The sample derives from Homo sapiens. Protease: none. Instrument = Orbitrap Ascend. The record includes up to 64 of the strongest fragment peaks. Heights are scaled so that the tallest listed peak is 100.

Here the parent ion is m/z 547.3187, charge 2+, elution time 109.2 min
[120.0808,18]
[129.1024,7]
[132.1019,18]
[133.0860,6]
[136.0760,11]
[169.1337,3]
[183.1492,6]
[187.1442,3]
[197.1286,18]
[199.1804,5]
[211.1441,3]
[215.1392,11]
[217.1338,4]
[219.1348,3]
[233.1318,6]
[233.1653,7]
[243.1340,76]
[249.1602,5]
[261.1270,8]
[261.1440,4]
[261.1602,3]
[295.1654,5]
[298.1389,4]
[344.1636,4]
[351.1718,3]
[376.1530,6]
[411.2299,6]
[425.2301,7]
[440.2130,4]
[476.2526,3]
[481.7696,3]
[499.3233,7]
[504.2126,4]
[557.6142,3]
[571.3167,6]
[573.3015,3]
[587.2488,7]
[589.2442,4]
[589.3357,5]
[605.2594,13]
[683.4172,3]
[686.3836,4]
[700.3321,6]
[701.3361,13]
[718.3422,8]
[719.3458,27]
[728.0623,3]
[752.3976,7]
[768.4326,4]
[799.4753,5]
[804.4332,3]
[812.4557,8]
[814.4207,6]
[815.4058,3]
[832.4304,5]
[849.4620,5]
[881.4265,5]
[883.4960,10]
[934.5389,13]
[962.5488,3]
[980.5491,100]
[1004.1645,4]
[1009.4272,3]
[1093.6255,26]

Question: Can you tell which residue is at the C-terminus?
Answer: Leucine or isoleucine (L/I)

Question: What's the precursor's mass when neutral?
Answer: By the relation M = (m/z − 1.00728) × 2, M is 1092.623 Da.

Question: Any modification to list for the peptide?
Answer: No modifications to list.

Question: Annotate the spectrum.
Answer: 132.1019 y1; 295.1654 y2; 683.4172 y5; 812.4557 y6; 883.4960 y7; 980.5491 y8; 211.1441 b2; 411.2299 b4; 686.3836 b6; 799.4753 b7; 962.5488 b8; 481.7696 b8²⁺; 183.1492 a2; 934.5389 a8; 1093.6255 p; 298.1389 int(PAE); 476.2526 int(AEFK); 573.3015 int(PAEFK); 120.0808 imm(F); 136.0760 imm(Y)

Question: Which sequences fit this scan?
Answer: LPAEFKLYL
Confidence: 0.99
Competing matches: none

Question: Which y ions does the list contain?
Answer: y1, y2, y5, y6, y7 and y8.

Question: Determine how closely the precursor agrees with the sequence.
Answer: Theoretical m/z = 547.3182, thus error = +0.8 ppm.

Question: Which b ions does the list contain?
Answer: b2, b4, b6, b7 and b8.

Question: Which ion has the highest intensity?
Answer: m/z 980.5491 = y8; the last 8 residues (PAEFKLYL), charge 1+.